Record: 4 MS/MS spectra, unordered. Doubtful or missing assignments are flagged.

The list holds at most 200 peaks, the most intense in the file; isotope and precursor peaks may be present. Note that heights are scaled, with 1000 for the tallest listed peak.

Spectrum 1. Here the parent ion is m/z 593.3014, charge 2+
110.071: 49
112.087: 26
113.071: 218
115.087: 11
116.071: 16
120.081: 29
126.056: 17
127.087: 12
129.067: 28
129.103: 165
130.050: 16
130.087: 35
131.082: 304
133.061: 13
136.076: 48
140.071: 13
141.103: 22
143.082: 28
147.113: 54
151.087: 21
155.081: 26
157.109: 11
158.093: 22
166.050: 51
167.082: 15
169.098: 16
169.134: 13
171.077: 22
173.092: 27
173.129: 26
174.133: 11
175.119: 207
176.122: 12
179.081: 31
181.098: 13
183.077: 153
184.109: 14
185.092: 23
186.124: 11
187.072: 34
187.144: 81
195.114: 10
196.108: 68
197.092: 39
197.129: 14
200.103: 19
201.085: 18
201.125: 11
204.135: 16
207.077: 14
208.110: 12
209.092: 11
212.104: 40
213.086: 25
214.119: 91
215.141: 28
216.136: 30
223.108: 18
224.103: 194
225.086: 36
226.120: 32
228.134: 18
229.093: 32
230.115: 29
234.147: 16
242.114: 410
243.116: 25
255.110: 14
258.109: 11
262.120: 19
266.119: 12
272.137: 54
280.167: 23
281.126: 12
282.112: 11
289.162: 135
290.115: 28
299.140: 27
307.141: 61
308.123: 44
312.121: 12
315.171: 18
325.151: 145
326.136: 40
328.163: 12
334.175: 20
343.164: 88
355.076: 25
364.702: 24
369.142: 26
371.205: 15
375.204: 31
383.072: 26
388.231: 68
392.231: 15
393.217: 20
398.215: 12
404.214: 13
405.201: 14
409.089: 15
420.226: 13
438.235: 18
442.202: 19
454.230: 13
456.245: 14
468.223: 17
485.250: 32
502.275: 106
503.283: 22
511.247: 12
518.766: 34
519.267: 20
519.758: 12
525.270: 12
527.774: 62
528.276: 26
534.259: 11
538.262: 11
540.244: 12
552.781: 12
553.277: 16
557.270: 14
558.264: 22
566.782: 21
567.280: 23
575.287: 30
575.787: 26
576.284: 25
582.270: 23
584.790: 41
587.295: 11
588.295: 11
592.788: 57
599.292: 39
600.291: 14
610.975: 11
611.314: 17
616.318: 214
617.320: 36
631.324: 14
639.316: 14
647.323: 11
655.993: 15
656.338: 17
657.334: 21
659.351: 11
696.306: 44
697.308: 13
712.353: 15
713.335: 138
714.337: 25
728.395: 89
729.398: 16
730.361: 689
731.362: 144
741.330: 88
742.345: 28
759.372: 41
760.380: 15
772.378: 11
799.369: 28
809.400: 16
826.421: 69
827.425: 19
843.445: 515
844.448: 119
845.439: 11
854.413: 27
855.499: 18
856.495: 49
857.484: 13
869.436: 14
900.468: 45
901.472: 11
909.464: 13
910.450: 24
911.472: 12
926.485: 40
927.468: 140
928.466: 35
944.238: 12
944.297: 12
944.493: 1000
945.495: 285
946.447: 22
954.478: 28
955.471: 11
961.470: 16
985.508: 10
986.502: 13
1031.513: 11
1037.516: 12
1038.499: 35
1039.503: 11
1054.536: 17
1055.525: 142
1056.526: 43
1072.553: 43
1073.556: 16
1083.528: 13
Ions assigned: 175.12 is y(1); 289.16 is y(2); 388.23 is y(3); 502.28 is y(4); 616.32 is y(5); 730.36 is y(6); 843.45 is y(7); 944.49 is y(8); 1072.55 is y(9); 242.11 is b(2); 343.16 is b(3); 456.25 is b(4); 157.11 is y(1)-H2O; 158.09 is y(1)-NH3; 272.14 is y(2)-NH3; 371.21 is y(3)-NH3; 485.25 is y(4)-NH3; 599.29 is y(5)-NH3; 713.34 is y(6)-NH3; 826.42 is y(7)-NH3; 926.49 is y(8)-H2O; 927.47 is y(8)-NH3; 1054.54 is y(9)-H2O; 1055.53 is y(9)-NH3; 527.77 is y(9)-H2O++; 224.10 is b(2)-H2O; 225.09 is b(2)-NH3; 325.15 is b(3)-H2O; 326.14 is b(3)-NH3; 438.24 is b(4)-H2O; 214.12 is a(2); 315.17 is a(3); 584.79 is prec-NH3++; 187.14 is int(TL-CO); 197.13 is int(TL-H2O); 212.10 is int(QT-H2O); 215.14 is int(TL); 228.13 is int(LN); 229.09 is int(NN); 230.12 is int(QT); 328.16 is int(NNV); 112.09 is immonium R-NH3; 176.12 is y(1) 13C; 243.12 is b(2) 13C; 503.28 is y(4) 13C; 528.28 is y(9)-H2O++ 13C; 600.29 is y(5)-NH3 13C; 617.32 is y(5) 13C; 714.34 is y(6)-NH3 13C; 731.36 is y(6) 13C; 827.43 is y(7)-NH3 13C; 844.45 is y(7) 13C; 928.47 is y(8)-NH3 13C; 945.50 is y(8) 13C; 1056.53 is y(9)-NH3 13C; 1073.56 is y(9) 13C
Putative IDs:
* [Acetyl]-AQTLNNNVNR (0.85)
* something unlisted (0.15)

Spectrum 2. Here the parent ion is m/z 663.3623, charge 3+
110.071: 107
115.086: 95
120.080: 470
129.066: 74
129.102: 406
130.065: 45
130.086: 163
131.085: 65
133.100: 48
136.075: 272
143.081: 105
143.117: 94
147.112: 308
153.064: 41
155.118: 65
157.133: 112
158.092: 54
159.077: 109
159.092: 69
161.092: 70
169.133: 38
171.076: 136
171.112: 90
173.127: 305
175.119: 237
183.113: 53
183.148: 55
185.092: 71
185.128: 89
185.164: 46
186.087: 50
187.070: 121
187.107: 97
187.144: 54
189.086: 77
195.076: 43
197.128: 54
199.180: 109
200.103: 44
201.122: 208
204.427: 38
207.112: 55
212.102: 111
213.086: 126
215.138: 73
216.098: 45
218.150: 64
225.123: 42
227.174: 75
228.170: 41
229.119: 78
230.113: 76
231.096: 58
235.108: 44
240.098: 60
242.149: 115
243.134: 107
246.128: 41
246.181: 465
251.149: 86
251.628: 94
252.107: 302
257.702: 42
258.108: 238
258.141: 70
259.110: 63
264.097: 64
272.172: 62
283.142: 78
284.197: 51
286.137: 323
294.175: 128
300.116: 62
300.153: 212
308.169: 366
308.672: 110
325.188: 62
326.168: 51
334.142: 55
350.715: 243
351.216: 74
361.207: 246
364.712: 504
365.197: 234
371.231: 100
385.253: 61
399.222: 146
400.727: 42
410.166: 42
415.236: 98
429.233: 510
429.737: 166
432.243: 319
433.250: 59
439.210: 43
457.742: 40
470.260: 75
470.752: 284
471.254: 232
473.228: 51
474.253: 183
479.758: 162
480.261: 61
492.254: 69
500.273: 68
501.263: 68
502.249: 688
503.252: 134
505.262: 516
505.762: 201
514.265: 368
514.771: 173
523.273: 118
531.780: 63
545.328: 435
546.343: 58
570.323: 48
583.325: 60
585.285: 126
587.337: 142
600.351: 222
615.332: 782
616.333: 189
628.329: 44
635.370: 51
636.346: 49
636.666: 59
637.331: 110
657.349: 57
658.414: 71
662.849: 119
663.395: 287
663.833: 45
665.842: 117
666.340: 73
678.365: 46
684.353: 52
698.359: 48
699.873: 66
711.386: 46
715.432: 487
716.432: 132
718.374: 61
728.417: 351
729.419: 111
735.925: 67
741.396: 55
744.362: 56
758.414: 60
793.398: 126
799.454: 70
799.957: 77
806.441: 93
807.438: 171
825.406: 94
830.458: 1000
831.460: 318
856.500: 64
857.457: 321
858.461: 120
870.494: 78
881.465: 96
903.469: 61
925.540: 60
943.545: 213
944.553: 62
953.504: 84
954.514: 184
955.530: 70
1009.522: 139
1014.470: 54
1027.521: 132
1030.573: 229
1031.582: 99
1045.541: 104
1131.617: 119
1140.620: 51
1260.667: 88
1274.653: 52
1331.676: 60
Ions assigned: 147.11 is y(1); 246.18 is y(2); 361.21 is y(3); 432.24 is y(4); 545.33 is y(5); 658.41 is y(6); 715.43 is y(7); 830.46 is y(8); 943.55 is y(9); 1030.57 is y(10); 1131.62 is y(11); 1260.67 is y(12); 252.11 is b(2); 365.20 is b(3); 502.25 is b(4); 251.63 is b(4)++; 615.33 is b(5); 308.17 is b(5)++; 728.42 is b(6); 364.71 is b(6)++; 857.46 is b(7); 429.23 is b(7)++; 479.76 is b(8)++; 1045.54 is b(9); 523.27 is b(9)++; 637.33 is b(11)++; 665.84 is b(12)++; 129.10 is y(1)-H2O; 130.09 is y(1)-NH3; 228.17 is y(2)-H2O; 925.54 is y(9)-H2O; 678.37 is y(13)-H2O++; 470.75 is b(8)-H2O++; 1027.52 is b(9)-H2O; 514.27 is b(9)-H2O++; 1140.62 is b(10)-H2O; 628.33 is b(11)-H2O++; 474.25 is a(4); 587.34 is a(5); 657.35 is prec-H2O+++; 143.12 is int(GI-CO); 157.13 is int(LA-CO); 159.08 is int(AD-CO); 161.09 is int(TS-CO); 171.08 is int(TS-H2O); 171.11 is int(GI); 173.13 is int(SI-CO); 183.11 is int(SI-H2O); 185.13 is int(LA); 187.07 is int(AD); 189.09 is int(TS); 199.18 is int(LL-CO); 201.12 is int(SI); 213.09 is int(ET-H2O); 215.14 is int(LE-CO); 225.12 is int(LE-H2O); 227.17 is int(LL); 229.12 is int(ID); 231.10 is int(ET); 243.13 is int(LE); 251.15 is int(HL); 284.20 is int(GIL); 286.14 is int(IDG); 300.15 is int(LAD); 399.22 is int(IDGI); 110.07 is immonium H; 308.67 is b(5)++ 13C; 429.74 is b(7)++ 13C; 433.25 is y(4) 13C; 471.25 is b(8)-H2O++ 13C; 480.26 is b(8)++ 13C; 503.25 is b(4) 13C; 514.77 is b(9)-H2O++ 13C; 616.33 is b(5) 13C; 666.34 is b(12)++ 13C; 716.43 is y(7) 13C; 729.42 is b(6) 13C; 831.46 is y(8) 13C; 858.46 is b(7) 13C; 944.55 is y(9) 13C; 1031.58 is y(10) 13C
Putative IDs:
* [Carbamidomethyl]-GHLHLLETSIDGILADVK (0.25)
* GH[Carbamidomethyl]LHLLETSIDGILADVK (0.15)
* something unlisted (0.60)
The site of the modification is ambiguous.

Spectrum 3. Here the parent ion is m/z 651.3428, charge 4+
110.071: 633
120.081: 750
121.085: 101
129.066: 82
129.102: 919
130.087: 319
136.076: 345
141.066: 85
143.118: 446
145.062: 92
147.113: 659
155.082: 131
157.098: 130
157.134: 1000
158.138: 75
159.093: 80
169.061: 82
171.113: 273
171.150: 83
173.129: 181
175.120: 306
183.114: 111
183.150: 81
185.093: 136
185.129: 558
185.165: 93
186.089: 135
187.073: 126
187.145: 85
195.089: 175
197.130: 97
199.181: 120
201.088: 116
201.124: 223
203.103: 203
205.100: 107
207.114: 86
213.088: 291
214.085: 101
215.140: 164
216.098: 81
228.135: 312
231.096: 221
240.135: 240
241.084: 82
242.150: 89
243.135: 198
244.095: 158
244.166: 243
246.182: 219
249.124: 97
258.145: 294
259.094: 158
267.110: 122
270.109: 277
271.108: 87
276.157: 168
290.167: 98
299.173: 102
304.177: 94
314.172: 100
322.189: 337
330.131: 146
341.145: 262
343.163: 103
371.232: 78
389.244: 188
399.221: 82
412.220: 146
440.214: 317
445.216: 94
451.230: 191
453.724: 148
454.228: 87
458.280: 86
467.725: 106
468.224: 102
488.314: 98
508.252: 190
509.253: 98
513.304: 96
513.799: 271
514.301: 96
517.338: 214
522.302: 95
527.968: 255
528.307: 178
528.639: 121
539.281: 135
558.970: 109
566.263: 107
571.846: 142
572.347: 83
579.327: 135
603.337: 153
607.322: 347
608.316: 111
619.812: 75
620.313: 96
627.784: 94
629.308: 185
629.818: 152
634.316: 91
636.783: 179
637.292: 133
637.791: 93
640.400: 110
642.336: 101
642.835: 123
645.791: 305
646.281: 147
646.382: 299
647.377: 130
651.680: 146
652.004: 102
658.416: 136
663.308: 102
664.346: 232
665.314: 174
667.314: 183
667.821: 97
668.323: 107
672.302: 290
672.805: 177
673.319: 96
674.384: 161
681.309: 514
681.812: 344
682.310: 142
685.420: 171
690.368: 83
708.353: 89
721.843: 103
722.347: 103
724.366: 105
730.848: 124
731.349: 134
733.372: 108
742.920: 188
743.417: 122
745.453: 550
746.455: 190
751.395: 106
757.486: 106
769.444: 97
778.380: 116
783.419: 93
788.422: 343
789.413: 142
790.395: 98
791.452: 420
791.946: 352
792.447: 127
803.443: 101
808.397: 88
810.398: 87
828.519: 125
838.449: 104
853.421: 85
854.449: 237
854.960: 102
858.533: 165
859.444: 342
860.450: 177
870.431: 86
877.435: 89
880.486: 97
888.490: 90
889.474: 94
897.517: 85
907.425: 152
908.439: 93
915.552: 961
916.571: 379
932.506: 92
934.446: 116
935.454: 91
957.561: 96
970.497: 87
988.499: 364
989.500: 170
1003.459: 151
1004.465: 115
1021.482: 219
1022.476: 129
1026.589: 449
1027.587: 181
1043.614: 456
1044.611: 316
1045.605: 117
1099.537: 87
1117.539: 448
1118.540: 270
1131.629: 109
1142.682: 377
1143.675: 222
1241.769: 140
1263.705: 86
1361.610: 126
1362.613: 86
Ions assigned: 147.11 is y(1); 276.16 is y(2); 389.24 is y(3); 517.34 is y(4); 646.38 is y(5); 745.45 is y(6); 858.53 is y(7); 915.55 is y(8); 458.28 is y(8)++; 1043.61 is y(9); 522.30 is y(9)++; 1142.68 is y(10); 571.85 is y(10)++; 1241.77 is y(11); 685.42 is y(13)++; 742.92 is y(14)++; 791.45 is y(15)++; 527.97 is y(15)+++; 185.13 is b(2); 322.19 is b(3); 451.23 is b(4); 508.25 is b(5); 607.32 is b(6); 664.35 is b(7); 733.37 is b(8); 790.40 is b(9); 877.44 is b(10); 934.45 is b(11); 467.73 is b(11)++; 1021.48 is b(12); 645.79 is b(15)++; 1361.61 is b(16); 681.31 is b(16)++; 730.85 is b(17)++; 129.10 is y(1)-H2O; 130.09 is y(1)-NH3; 258.15 is y(2)-H2O; 371.23 is y(3)-H2O; 1026.59 is y(9)-NH3; 513.30 is y(9)-H2O++; 513.80 is y(9)-NH3++; 304.18 is b(3)-H2O; 1003.46 is b(12)-H2O; 636.78 is b(15)-H2O++; 672.30 is b(16)-H2O++; 721.84 is b(17)-H2O++; 970.50 is b(22)-NH3++; 157.13 is a(2); 579.33 is a(6); 129.07 is int(GA); 143.12 is int(AV-CO); 145.06 is int(GS); 157.10 is int(GV); 169.06 is int(EG-H2O); 171.11 is int(AV); 185.09 is int(SP); 186.09 is int(QG); 187.07 is int(EG); 213.09 is int(PD); 214.09 is int(S[Dehydrated]GS); 215.14 is int(LE-CO); 228.14 is int(VQ); 243.14 is int(LE); 244.10 is int(DGA); 267.11 is int(HE); 270.11 is int(PDG); 299.17 is int(QGL); 341.15 is int(PDGA); 343.16 is int(EGVG); 440.21 is int(PDGAV); 110.07 is immonium H; 158.14 is a(2) 13C; 468.22 is b(11)++ 13C; 509.25 is b(5) 13C; 514.30 is y(9)-NH3++ 13C; 528.31 is y(15)+++ 13C; 528.64 is y(15)+++ 13C2; 572.35 is y(10)++ 13C; 672.81 is b(16)-H2O++ 13C; 681.81 is b(16)++ 13C; 682.31 is b(16)++ 13C2; 722.35 is b(17)-H2O++ 13C; 731.35 is b(17)++ 13C; 743.42 is y(14)++ 13C; 746.46 is y(6) 13C; 935.45 is b(11) 13C; 1004.47 is b(12)-H2O 13C; 1027.59 is y(9)-NH3 13C; 1044.61 is y(9) 13C; 1045.61 is y(9) 13C2; 1143.68 is y(10) 13C; 1362.61 is b(16) 13C
Putative IDs:
* ALHEGVGS[Dehydrated]GSGSPDGAVVQGLVEKLEK (0.40)
* ALHEGVGSGS[Dehydrated]GSPDGAVVQGLVEKLEK (0.30)
* ALHEGVGSGSGS[Dehydrated]PDGAVVQGLVEKLEK (0.20)
The site of the modification is ambiguous.

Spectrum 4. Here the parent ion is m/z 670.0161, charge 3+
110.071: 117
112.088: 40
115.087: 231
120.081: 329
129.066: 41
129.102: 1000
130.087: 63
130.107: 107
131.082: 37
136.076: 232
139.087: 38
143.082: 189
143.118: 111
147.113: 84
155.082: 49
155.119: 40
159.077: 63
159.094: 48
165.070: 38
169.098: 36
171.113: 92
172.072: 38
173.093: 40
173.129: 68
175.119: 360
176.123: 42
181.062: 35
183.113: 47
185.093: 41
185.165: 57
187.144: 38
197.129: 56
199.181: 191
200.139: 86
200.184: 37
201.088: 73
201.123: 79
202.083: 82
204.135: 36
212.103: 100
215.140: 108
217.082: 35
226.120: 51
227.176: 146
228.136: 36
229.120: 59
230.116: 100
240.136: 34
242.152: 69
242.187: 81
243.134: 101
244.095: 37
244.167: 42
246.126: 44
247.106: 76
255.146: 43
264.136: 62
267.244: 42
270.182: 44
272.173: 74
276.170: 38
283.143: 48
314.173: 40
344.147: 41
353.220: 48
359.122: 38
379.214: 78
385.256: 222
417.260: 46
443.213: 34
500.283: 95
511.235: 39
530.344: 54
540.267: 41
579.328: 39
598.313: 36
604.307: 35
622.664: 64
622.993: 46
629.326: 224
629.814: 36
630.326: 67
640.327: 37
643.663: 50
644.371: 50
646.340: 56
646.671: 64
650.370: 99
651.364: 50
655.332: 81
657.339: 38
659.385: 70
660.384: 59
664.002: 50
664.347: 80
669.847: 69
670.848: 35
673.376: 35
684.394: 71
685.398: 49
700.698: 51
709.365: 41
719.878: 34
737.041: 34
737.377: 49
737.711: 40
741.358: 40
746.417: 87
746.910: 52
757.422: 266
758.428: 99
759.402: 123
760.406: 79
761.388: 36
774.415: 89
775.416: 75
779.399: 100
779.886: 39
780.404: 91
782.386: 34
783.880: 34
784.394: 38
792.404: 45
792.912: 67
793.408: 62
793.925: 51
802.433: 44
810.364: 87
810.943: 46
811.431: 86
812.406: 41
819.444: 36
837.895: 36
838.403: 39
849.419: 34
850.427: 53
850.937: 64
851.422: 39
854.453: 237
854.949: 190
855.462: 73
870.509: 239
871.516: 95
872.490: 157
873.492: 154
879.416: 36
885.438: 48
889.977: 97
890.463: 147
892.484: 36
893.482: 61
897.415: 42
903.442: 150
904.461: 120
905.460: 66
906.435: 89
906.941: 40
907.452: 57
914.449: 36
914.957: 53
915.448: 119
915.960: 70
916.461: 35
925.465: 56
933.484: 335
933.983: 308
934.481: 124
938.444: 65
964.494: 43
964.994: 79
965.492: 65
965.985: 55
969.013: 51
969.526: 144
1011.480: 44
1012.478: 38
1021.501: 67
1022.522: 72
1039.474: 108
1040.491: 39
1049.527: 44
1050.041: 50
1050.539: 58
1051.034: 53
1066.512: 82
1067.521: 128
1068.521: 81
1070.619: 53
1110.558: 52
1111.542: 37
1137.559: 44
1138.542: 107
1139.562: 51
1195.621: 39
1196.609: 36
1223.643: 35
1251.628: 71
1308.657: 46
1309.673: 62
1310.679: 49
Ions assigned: 175.12 is y(1); 272.17 is y(2); 385.26 is y(3); 500.28 is y(4); 629.33 is y(5); 757.42 is y(6); 379.21 is y(6)++; 870.51 is y(7); 1070.62 is y(9); 810.94 is y(14)++; 854.45 is y(15)++; 889.98 is y(16)++; 933.48 is y(17)++; 622.66 is y(17)+++; 969.01 is y(18)++; 646.34 is y(18)+++; 143.08 is b(2); 230.12 is b(3); 810.36 is b(9); 1039.47 is b(11); 1138.54 is b(12); 1251.63 is b(13); 812.41 is b(16)++; 255.15 is y(2)-NH3; 802.43 is y(14)-NH3++; 212.10 is b(3)-H2O; 283.14 is b(4)-H2O; 115.09 is a(2); 1011.48 is a(11); 664.00 is prec-H2O+++; 664.35 is prec-NH3+++; 112.09 is immonium R-NH3; 176.12 is y(1) 13C; 622.99 is y(17)+++ 13C; 630.33 is y(5) 13C; 646.67 is y(18)+++ 13C; 758.43 is y(6) 13C; 854.95 is y(15)++ 13C; 871.52 is y(7) 13C; 933.98 is y(17)++ 13C; 934.48 is y(17)++ 13C2; 1012.48 is a(11) 13C
Putative IDs:
* AASASESALQTVIKEDLPR + a sodium ion in place of a proton (+21.982 Da) (site open) (0.90)

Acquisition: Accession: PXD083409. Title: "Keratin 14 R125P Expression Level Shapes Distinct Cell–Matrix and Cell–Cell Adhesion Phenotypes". The biological source of the sample is Homo sapiens. Sample conditions: material: integrin adhesion complexes from keratinocytes; time: 72 h culture; extract: DTBP-crosslinked integrin adhesion complex isolation, in-gel trypsin digestion. The digesting enzyme was trypsin. The experiment used Q Exactive HF as its mass spectrometer.